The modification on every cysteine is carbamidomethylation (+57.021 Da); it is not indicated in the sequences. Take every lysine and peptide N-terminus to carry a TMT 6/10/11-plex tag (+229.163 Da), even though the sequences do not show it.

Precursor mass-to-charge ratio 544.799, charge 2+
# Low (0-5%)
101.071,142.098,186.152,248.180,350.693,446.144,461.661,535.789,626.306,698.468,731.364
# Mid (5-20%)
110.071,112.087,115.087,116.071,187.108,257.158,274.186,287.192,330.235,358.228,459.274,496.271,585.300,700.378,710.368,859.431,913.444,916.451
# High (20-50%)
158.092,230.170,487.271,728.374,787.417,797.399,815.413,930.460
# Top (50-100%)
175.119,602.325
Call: GAEGPSSVR (0.95)
Mods: only the fixed ones
Calculated monoisotopic mass: 1087.5825 Da
Intensity explained: 78%
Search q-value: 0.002
Species: Homo sapiens
Measured neutral mass: 1087.583 Da
Residues the ladder does not order: G4-S6
Fragment annotation:
y1 175.12
y2 274.19
y6 602.33
y7 731.36
b1 287.19
b2 358.23
b3 487.27
b6 728.37
b7 815.41
y1-NH3 158.09
y2-NH3 257.16
y6-NH3 585.30
b6-H2O 710.37
b7-H2O 797.40
a2 330.24
a3 459.27
a6 700.38
a7 787.42
parent-H2O^2 535.79
internal SV 187.11
imm R-NH3 112.09
intact tag 230.17

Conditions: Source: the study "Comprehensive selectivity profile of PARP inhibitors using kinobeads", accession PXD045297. Derived from Homo sapiens. Experimental condition: material: lysate mix of HEK293, K-562, HepG2 cells and placenta; method: kinobeads pull-down, TMT labelled. The peptides come from proteins digested with trypsin.